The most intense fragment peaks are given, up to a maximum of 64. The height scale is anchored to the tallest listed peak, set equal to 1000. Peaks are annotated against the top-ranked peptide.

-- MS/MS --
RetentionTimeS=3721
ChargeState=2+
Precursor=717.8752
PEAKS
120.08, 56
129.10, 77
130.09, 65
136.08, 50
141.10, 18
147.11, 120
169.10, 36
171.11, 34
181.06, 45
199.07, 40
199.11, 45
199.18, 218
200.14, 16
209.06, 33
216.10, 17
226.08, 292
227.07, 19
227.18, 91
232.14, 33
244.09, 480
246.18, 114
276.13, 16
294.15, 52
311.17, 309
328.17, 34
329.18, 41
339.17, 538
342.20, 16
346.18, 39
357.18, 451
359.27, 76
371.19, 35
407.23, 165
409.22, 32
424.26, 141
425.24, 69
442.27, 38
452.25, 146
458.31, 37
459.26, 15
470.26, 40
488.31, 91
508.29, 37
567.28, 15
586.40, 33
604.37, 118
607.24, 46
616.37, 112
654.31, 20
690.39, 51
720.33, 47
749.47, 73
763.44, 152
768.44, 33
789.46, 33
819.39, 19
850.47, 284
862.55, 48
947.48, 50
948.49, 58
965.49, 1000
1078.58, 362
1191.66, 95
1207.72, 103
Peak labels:
147.11	y1
246.18	y2
359.27	y3
488.31	y4
616.37	y5
763.44	y6
850.47	y7
965.49	y8
1078.58	y9
1191.66	y10
244.09	b2
357.18	b3
470.26	b4
819.39	b7
129.10	y1-H2O
130.09	y1-NH3
947.48	y8-H2O
226.08	b2-H2O
227.07	b2-NH3
339.17	b3-H2O
452.25	b4-H2O
567.28	b5-H2O
654.31	b6-H2O
216.10	a2
329.18	a3
442.27	a4
199.18	internal LI-CO
227.18	internal LI
276.13	internal FQ
342.20	internal LID
371.19	internal QEI
120.08	immonium F
948.49	y8-H2O iso1
Proposed sequence: ENLIDSFQEIVK [very high]
Modifications: none
Elemental formula: C64H103N15O22
Calculated monoisotopic mass: 1433.7402 Da
Explained intensity: 74%
Backbone bonds with an ion: 10 of 11
From protein: Progonadoliberin-1 (GNRH1, P01148)
Measured neutral mass: 1433.736 Da
Order not shown by the fragments: E1-N2

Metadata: Organism: Homo sapiens. Which fragmentation method? HCD.